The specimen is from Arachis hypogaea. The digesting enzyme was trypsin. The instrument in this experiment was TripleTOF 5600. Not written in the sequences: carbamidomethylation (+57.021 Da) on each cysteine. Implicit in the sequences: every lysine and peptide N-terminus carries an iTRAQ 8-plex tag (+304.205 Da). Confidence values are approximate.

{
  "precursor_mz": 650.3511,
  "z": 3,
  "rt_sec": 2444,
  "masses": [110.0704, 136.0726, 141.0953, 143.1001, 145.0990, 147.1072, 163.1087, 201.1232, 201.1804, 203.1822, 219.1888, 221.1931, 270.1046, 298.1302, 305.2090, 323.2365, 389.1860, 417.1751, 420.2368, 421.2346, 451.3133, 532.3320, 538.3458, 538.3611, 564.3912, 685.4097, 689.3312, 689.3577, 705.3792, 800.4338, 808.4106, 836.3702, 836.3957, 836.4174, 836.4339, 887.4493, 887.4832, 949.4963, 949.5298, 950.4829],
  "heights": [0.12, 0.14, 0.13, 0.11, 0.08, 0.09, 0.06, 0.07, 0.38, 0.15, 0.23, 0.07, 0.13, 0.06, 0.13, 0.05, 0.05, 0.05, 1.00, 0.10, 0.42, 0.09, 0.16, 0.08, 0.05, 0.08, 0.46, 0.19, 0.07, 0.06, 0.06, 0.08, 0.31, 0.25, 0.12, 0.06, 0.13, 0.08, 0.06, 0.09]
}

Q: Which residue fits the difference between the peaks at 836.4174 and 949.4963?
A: The separation is 113.0789, consistent with leucine or isoleucine (L/I) at residue mass 113.0841.

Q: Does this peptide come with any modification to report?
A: No modification to report.

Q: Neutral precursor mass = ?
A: The m/z less the proton mass (1.00728), all multiplied by 3, is 1948.031 Da.

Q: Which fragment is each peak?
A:
- 451.31: y1 +K
- 538.35: y2 +S
- 685.41: y3 +F
- 800.43: y4 +D
- 887.48: y5 +S
- 420.24: b1 +D
- 689.33: b4 +PGD
- 836.42: b5 +F
- 949.50: b6 +L
- 808.41: a5
- 201.12: int(LS)
- 270.10: int(PGD)
- 417.18: int(PGDF)
- 305.21: cleaved tag

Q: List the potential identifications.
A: DPGDFLLSDFSK
How sure: 0.99

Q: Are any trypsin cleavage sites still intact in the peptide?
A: Count: 0.

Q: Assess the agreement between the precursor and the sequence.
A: Error in ppm: -4.5 (calculated m/z 650.3540).